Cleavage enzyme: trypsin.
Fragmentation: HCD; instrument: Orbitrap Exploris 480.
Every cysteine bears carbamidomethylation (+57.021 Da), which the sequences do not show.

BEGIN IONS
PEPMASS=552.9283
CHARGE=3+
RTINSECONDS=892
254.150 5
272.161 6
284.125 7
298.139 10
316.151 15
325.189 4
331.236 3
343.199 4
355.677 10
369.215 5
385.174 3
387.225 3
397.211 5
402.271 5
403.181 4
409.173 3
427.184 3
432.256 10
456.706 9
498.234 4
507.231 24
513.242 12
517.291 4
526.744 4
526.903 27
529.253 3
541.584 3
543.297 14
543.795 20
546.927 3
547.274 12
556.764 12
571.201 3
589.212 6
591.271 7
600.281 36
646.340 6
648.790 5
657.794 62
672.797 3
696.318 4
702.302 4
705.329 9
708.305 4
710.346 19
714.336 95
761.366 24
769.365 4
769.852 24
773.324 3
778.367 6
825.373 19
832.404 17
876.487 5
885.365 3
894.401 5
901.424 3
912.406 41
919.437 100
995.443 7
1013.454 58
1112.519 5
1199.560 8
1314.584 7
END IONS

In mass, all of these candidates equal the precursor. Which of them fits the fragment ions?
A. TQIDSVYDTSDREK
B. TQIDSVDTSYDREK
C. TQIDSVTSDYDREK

TQIDSVTSDYDREK, labeled C. Totals of matched b and y ions: 13 for A, 15 for B and 18 for C.

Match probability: 0.99
Assignments: y3 at 432.26; y5 at 710.35; y5++ at 355.68; y6 at 825.37; y7 at 912.41; y7++ at 456.71; y8 at 1013.45; y8++ at 507.23; y9 at 1112.52; y9++ at 556.76; y10 at 1199.56; y10++ at 600.28; y11 at 1314.58; y11++ at 657.79; y12++ at 714.34; y13++ at 778.37; b3 at 343.20; b8 at 832.40; y7-H2O at 894.40; y8-H2O at 995.44; y10-H2O++ at 591.27; y11-H2O++ at 648.79; y12-H2O++ at 705.33; y13-H2O++ at 769.37; y13-NH3++ at 769.85; b3-H2O at 325.19; prec-H2O+++ at 546.93; IDS-H2O internal at 298.14; IDS internal at 316.15; DSVT internal at 403.18
Probable second peptide in the scan: AISADEDAIAK (2+), giving b3 at 272.16; y3 at 331.24; y4 at 402.27; y6 at 646.34; y7 at 761.37; y9 at 919.44